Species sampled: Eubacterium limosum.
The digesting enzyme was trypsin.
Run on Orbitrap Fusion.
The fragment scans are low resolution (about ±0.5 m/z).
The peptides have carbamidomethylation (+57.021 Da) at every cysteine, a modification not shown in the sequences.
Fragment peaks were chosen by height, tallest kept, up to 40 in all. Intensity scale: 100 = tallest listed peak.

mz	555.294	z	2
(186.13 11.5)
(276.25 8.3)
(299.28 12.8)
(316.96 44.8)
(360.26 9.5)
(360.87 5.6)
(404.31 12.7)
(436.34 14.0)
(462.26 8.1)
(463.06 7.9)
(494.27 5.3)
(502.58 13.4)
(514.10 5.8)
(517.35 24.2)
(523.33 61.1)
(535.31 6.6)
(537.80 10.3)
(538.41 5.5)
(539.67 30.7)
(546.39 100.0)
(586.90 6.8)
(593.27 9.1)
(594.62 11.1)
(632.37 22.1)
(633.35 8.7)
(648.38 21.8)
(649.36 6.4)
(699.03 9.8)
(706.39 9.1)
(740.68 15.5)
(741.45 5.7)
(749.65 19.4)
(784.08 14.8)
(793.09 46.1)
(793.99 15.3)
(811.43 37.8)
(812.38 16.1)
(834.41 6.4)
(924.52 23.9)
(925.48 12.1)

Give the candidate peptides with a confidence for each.
GQLYMLQTR
Posterior probability: 99%

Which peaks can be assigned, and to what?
{"186.13": "b2", "276.25": "y2", "299.28": "b3", "404.31": "y3", "462.26": "b4", "517.35": "y4", "546.39": "p-18(2+)", "593.27": "b5", "648.38": "y5", "649.36": "y5 isotope", "706.39": "b6", "811.43": "y6", "812.38": "y6 isotope", "834.41": "b7", "924.52": "y7", "925.48": "y7 isotope"}